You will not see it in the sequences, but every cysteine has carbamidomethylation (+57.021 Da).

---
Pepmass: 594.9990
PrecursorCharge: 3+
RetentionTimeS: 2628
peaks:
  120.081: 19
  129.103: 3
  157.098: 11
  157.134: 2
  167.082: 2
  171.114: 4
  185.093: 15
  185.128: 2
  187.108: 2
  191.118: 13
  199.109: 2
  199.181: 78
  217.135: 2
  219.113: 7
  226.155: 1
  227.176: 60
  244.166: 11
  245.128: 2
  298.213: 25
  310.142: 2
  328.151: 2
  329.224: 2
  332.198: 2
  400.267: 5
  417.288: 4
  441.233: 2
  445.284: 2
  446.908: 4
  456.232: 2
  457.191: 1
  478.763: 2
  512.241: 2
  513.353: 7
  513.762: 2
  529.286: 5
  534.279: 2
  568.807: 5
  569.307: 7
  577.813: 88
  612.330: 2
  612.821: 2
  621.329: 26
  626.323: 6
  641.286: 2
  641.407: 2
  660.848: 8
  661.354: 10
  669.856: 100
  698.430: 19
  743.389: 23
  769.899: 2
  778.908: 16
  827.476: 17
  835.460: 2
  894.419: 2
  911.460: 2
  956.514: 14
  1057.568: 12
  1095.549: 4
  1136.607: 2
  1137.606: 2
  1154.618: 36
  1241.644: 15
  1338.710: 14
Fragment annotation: {"y2 +PK": 244.166, "y3 +R": 400.267, "y4 +L": 513.353, "y5 +Q": 641.407, "y6 +G": 698.430, "y8++ +EE": 478.763, "y9 +T": 1057.568, "y9++": 529.286, "y10 +P": 1154.618, "y10++": 577.813, "y11 +S": 1241.644, "y11++": 621.329, "y12 +P": 1338.710, "y12++": 669.856, "y13++ +F": 743.389, "y14++ +A": 778.908, "y15++ +L": 835.460, "b2 +LL": 227.176, "b3 +A": 298.213, "b4 +F": 445.284, "b8": 827.476, "b9 +E": 956.514, "y1-H2O": 129.103, "y2-H2O": 226.155, "y10-H2O": 1136.607, "y10-NH3": 1137.606, "y10-H2O++": 568.807, "y10-NH3++": 569.307, "y11-H2O++": 612.330, "y11-NH3++": 612.821, "y12-H2O++": 660.848, "y14-H2O++": 769.899, "a2": 199.181, "a4": 417.288, "internal PS-CO": 157.098, "internal LA-CO": 157.134, "internal PS-H2O": 167.082, "internal PT-CO": 171.114, "internal PS": 185.093, "internal LA": 185.128, "internal AF-CO": 191.118, "internal PT": 199.109, "internal FP-CO": 217.135, "internal AF": 219.113, "internal FP": 245.128, "internal PTE-H2O": 310.142, "internal PTE": 328.151, "internal LAF": 332.198, "internal PTEE": 457.191, "F immonium": 120.081, "y12-H2O++ 13C": 661.354}
Ranking:
* LLAFPSPTEEGQLRPK, confident, 99%
Modifications: none | Calculated mass: 1781.9676 Da | Precursor error: +4.3 ppm | Taxon: Homo sapiens | Observed mass: 1781.975 Da

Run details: The specimen is from Homo sapiens. The technique used to fragment the peptides was HCD.